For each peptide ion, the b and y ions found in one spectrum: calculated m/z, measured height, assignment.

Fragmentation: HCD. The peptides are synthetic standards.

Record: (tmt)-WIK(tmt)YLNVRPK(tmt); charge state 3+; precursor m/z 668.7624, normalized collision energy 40
364.753 / 48 "y4++"
376.276 / 773 "y1"
416.250 / 630 "b1"
443.799 / 155 "b3++"
473.328 / 999 "y2"
525.331 / 178 "b4++"
529.334 / 214 "b2"
581.873 / 131 "b5++"
629.430 / 48 "y3"
638.895 / 238 "b6++"
688.429 / 119 "b7++"
738.477 / 178 "y8++"
766.479 / 155 "b8++"
795.019 / 262 "y9++"
842.541 / 95 "y5"
886.591 / 107 "b3"
955.625 / 190 "y6"
1049.655 / 83 "b4"
1118.688 / 262 "y7"
1375.850 / 59 "b7"

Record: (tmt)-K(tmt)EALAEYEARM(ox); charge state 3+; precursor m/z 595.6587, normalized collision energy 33
166.053 / 200 "y1"
294.218 / 200 "b1++"
358.739 / 699 "b2++"
393.191 / 400 "y3"
394.258 / 599 "b3++"
450.800 / 599 "b4++"
486.318 / 500 "b5++"
550.839 / 999 "b6++"
632.371 / 400 "b7++"
696.892 / 899 "b8++"
732.411 / 200 "b9++"

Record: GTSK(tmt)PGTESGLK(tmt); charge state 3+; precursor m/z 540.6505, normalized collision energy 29
159.076 / 90 "b2"
246.108 / 20 "b3"
350.713 / 30 "b5++"
376.276 / 390 "y1"
429.748 / 30 "b7++"
489.360 / 180 "y2"
494.269 / 190 "b8++"
509.293 / 999 "y8++"
537.785 / 150 "b9++"
546.381 / 360 "y3"
566.296 / 50 "b10++"
603.366 / 749 "b4"
622.838 / 70 "b11++"
633.413 / 509 "y4"
731.438 / 90 "y10++"
757.441 / 80 "b6"
762.456 / 210 "y5"
863.504 / 40 "y6"
920.525 / 50 "y7"
1017.578 / 270 "y8"

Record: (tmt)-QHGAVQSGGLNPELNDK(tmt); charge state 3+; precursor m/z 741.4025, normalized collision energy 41
248.147 / 180 "b2++"
276.658 / 769 "b3++"
303.176 / 20 "y3++"
312.177 / 999 "b4++"
358.229 / 400 "b1"
361.711 / 390 "b5++"
376.276 / 899 "y1"
425.740 / 400 "b6++"
469.256 / 110 "b7++"
472.766 / 70 "y6++"
491.303 / 300 "y2"
495.288 / 330 "b2"
497.767 / 110 "b8++"
526.278 / 290 "b9++"
552.309 / 390 "b3"
582.820 / 10 "b10++"
605.346 / 599 "y3"
623.346 / 929 "b4"
639.841 / 20 "b11++"
718.430 / 529 "y4"
722.415 / 659 "b5"
847.472 / 170 "y5"
850.473 / 200 "b6"
937.505 / 40 "b7"
944.525 / 440 "y6"
994.527 / 50 "b8"
1051.548 / 170 "b9"
1058.568 / 40 "y7"
1164.632 / 30 "b10"
1278.675 / 50 "b11"

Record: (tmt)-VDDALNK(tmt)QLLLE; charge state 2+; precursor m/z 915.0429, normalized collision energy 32
261.145 / 30 "y2"
329.239 / 310 "b1"
444.266 / 949 "b2"
487.313 / 10 "y4"
559.292 / 360 "b3"
607.861 / 100 "b7++"
630.330 / 30 "b4"
671.890 / 460 "b8++"
728.432 / 679 "b9++"
743.414 / 50 "b5"
784.974 / 999 "b10++"
841.516 / 659 "b11++"
857.457 / 40 "b6"
972.629 / 50 "y6"
1086.672 / 60 "y7"
1199.756 / 30 "y8"
1214.714 / 10 "b7"
1270.793 / 170 "y9"
1342.773 / 30 "b8"
1385.820 / 320 "y10"
1455.857 / 10 "b9"
1500.847 / 150 "y11"

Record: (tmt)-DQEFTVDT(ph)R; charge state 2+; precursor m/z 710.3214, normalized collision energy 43
175.119 / 529 "y1"
345.197 / 799 "b1"
473.256 / 470 "b2"
602.298 / 999 "b3"
749.367 / 500 "b4"
850.414 / 390 "b5"
949.483 / 40 "b6"
1064.510 / 150 "b7"

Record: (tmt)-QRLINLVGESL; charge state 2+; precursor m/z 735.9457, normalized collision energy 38
132.102 / 280 "y1"
219.134 / 769 "y2"
348.177 / 20 "y3"
358.229 / 80 "b1"
405.198 / 20 "y4"
427.774 / 949 "b5++"
484.316 / 999 "b6++"
504.266 / 30 "y5"
514.330 / 100 "b2"
533.850 / 579 "b7++"
562.361 / 549 "b8++"
626.882 / 709 "b9++"
670.398 / 200 "b10++"
740.498 / 60 "b4"
854.541 / 210 "b5"
967.625 / 190 "b6"
1066.693 / 90 "b7"
1113.663 / 20 "y10"
1123.715 / 80 "b8"
1252.757 / 60 "b9"

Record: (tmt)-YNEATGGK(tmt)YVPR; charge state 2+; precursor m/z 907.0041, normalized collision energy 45
175.119 / 899 "y1"
272.172 / 969 "y2"
371.240 / 280 "y3"
393.234 / 999 "b1"
507.276 / 779 "b2"
534.303 / 140 "y4"
636.319 / 999 "b3"
640.356 / 470 "b8++"
707.356 / 500 "b4"
721.888 / 190 "b9++"
808.404 / 210 "b5"
865.425 / 170 "b6"
891.561 / 130 "y5"
922.447 / 240 "b7"
1005.604 / 220 "y7"
1106.652 / 180 "y8"
1177.689 / 210 "y9"

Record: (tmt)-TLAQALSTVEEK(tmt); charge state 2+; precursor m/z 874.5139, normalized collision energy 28
331.218 / 699 "b1"
376.276 / 919 "y1"
444.302 / 849 "b2"
505.318 / 699 "y2"
515.339 / 999 "b3"
634.361 / 619 "y3"
643.398 / 869 "b4"
709.409 / 20 "y11++"
714.435 / 769 "b5"
733.429 / 330 "y4"
827.519 / 859 "b6"
834.477 / 360 "y5"
914.551 / 290 "b7"
921.509 / 809 "y6"
1015.599 / 90 "b8"
1034.593 / 450 "y7"
1105.630 / 420 "y8"
1114.667 / 140 "b9"
1233.689 / 310 "y9"
1243.710 / 210 "b10"
1304.726 / 280 "y10"
1372.752 / 160 "b11"
1417.810 / 150 "y11"